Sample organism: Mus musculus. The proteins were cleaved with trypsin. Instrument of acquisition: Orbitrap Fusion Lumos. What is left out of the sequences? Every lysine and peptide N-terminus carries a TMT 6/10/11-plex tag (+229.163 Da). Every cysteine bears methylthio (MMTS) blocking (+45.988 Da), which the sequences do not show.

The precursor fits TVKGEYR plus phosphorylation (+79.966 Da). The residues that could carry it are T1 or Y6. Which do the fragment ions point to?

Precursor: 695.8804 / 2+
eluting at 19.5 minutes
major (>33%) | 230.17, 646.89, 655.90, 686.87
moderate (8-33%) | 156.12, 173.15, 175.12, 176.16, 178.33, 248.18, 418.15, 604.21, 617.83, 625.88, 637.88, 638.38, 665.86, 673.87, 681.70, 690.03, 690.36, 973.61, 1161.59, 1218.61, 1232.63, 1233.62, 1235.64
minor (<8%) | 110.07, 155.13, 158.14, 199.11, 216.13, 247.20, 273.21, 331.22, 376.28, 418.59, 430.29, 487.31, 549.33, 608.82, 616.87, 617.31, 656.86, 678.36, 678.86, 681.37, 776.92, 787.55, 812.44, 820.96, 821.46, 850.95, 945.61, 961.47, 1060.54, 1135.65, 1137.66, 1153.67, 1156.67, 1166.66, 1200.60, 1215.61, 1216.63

Evidence: y2 at 418.15, y4 at 604.21 and b5 at 973.61. Fits Y6. Does not fit T1. The site of modification is Y6; the peptide is TVKGEY[Phospho]R.

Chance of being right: 98%
Fragment ions: 175.12 (y1), 230.17 (intact tag), 331.22 (b1), 418.15 (y2), 430.29 (b2), 487.31 (b5++), 604.21 (y4), 608.82 (b6++), 646.89 (precursor-H3PO4++), 686.87 (precursor-H2O++), 787.55 (b3), 945.61 (a5), 961.47 (y5), 973.61 (b5), 1060.54 (y6), 1216.63 (b6)